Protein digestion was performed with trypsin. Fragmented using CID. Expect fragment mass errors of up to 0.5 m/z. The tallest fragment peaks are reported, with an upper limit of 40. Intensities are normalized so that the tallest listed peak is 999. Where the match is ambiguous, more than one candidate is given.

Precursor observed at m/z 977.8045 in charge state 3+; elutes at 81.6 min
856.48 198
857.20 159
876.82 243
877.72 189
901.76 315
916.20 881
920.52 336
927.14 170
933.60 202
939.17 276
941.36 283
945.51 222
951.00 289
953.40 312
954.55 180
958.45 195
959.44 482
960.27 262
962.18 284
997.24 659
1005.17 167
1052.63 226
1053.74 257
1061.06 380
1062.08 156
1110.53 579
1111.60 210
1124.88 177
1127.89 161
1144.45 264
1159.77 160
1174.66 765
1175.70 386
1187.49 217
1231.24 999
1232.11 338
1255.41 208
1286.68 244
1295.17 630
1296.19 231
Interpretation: NDLQLQVQSEADSLADAEERCDQLIK
Certainty: 0.90
Chemical formula: C120H199N35O48S; Theoretical neutral mass: 2930.3927 Da; Precursor mass error: -0.4 ppm; Matched intensity: 36%; Backbone bonds with an ion: 8 of 25; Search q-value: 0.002; Measured neutral mass: 2930.392 Da; Order not fixed by the main ion series: N1-D2, E10-K26
Fragment matches:
901.76  y24+++
953.40  y17++
997.24  y18++
1061.06  y19++
1110.53  y20++
1174.66  y21++
1231.24  y22++
1295.17  y23++